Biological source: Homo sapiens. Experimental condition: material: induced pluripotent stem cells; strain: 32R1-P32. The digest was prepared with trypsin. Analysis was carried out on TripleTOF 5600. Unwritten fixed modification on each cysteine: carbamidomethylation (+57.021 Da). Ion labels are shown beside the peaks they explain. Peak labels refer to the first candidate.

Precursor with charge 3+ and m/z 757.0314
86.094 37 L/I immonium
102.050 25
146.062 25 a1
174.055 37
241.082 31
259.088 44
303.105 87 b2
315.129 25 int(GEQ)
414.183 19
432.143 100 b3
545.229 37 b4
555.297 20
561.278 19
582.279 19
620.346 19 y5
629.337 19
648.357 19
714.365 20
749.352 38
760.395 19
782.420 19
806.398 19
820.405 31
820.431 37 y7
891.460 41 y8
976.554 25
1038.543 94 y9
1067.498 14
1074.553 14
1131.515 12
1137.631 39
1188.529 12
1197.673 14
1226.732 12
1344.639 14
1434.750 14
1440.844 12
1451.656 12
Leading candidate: [+42.0106]-MEELSSVGEQVFAAECILSK
Confidence: probable
Modified residues: acetylation on the N-terminus; Chemical formula: C97H157N23O35S2; Calculated mass: 2268.0654 Da; Precursor error: +3.1 ppm; Bonds covered: 7 of 19; Taxon: Homo sapiens; Measured neutral mass: 2268.072 Da; Order not fixed by the main ion series: M1-E2, S5-V11, A14-E15, C16-K20